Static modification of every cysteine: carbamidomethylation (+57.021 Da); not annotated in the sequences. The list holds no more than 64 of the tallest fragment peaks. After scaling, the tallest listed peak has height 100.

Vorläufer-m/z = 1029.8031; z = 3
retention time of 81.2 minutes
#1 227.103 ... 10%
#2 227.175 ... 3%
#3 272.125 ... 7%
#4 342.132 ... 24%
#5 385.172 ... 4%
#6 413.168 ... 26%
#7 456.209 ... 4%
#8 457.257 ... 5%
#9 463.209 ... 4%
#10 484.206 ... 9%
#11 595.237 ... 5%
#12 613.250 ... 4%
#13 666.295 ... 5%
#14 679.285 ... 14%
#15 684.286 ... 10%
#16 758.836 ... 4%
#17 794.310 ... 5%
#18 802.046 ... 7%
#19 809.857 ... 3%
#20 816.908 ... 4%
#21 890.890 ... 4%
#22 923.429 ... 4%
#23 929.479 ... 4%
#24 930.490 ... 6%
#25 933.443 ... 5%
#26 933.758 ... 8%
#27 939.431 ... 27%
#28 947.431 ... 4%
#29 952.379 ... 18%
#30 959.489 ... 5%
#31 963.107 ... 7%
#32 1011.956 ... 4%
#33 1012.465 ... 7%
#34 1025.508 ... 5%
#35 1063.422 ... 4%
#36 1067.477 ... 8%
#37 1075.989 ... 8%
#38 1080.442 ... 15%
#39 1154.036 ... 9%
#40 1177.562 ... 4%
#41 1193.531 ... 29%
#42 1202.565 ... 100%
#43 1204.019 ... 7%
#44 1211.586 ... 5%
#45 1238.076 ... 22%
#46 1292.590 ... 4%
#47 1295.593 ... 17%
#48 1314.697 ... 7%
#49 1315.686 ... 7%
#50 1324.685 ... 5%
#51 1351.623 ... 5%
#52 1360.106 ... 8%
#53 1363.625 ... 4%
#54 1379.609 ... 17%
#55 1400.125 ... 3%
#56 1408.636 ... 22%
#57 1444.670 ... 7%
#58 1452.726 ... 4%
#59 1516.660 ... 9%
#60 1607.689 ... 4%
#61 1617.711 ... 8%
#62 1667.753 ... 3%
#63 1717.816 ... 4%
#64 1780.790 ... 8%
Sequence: AEAPEDAPGVQELYTHWLQGTDSECAGR
Match probability: 99%
Other contenders: n/a
Chemical formula: C131H195N37O48S
Monoisotopic mass: 3086.3676 Da
Matched intensity: 76%
Cleavages seen: 20 of 27
Protein: Cytosolic iron-sulfur assembly component 3 (CIAO3, Q9H6Q4)
Position in protein: 429-456
Organism: Homo sapiens
Order taken from the database: A1-E2, G9-V10, G20-T21, S23-E24, C25-R28
Ions assigned: 463.209 = y(4), 679.285 = y(6), 794.310 = y(7), 952.379 = y(9), 1080.442 = y(10), 1193.531 = y(11), 1379.609 = y(12), 1516.660 = y(13), 758.836 = y(13)^2, 1617.711 = y(14), 1780.790 = y(15), 890.890 = y(15)^2, 947.431 = y(16)^2, 1011.956 = y(17)^2, 1075.989 = y(18)^2, 1154.036 = y(20)^2, 1202.565 = y(21)^2, 1238.076 = y(22)^2, 1295.593 = y(23)^2, 1360.106 = y(24)^2, 1408.636 = y(25)^2, 963.107 = y(26)^3, 272.125 = b(3), 613.250 = b(6), 684.286 = b(7), 1063.422 = y(10)-NH3, 1067.477 = y(18)-NH3^2, 1400.125 = y(25)-NH3^2, 595.237 = b(6)-H2O, 939.431 = b(17)-NH3^2, 227.103 = int. PE, 342.132 = int. PED, 413.168 = int. APED, 1012.465 = y(17)^2 iso1

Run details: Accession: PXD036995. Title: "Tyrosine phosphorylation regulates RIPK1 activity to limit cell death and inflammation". This one is from Homo sapiens. Conditions of this sample: strain: HEK293T; material: cells; genotype: overexpression of Flag-tagged human RIPK1; treatment: anti-Flag pull-down of Flag-RIPK1; extract: anti-Flag immunoprecipitate, in-gel tryptic digest. Protein digestion was performed with trypsin. These are HCD spectra acquired on Orbitrap Fusion.